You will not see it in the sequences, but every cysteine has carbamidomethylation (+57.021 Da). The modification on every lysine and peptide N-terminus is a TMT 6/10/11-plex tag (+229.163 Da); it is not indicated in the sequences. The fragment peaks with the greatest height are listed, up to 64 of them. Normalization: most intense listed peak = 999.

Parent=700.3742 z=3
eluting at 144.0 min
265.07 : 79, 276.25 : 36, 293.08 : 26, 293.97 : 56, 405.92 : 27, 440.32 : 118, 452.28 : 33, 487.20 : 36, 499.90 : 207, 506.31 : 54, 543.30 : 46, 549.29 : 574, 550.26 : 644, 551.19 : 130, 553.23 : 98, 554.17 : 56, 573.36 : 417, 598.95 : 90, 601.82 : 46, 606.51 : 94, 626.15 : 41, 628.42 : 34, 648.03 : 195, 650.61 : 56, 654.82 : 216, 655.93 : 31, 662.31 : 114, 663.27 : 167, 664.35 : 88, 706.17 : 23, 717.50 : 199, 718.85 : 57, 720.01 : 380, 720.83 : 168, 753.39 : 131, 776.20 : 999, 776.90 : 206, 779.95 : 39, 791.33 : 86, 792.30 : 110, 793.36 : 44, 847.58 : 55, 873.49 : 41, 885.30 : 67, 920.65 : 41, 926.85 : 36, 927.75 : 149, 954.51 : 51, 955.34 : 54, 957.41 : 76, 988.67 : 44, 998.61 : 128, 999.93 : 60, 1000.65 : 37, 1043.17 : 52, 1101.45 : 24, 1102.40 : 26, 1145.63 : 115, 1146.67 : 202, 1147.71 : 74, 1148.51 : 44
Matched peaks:
mz,ion
452.28,y(3)
549.29,y(4)
662.31,y(5)
791.33,y(6)
954.51,y(7)
1101.45,y(8)
628.42,b(4)
998.61,b(7)
499.90,b(7)^2+
1145.63,b(8)
573.36,b(8)^2+
654.82,b(9)^2+
776.20,b(11)^2+
598.95,y(9)-H2O^2+
553.23,b(3)-H2O
Candidate: VLEGAWIFYELPNYR
Confidence: 99%
Lower-ranked matches: none in contention
Chemical formula: C99[13C]4H148N21[15N]O25
Calculated monoisotopic mass: 2098.1091 Da
Precursor mass error: -3.9 ppm
Source protein: Gamma-crystallin S (CRYGS, P06504)
Organism: Bos taurus
Neutral mass: 2098.101 Da

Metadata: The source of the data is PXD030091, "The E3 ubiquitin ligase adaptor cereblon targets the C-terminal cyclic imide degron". The study's record names Homo sapiens and Bos taurus. Sample details: material: eye lens; extract: tryptic peptides, high-pH reversed-phase fraction; fraction: 4. Protein cleavage by trypsin. Instrument used: Orbitrap Fusion Lumos. Fragmentation used: CID. Low-resolution MS/MS; allow 0.5 m/z on fragment masses.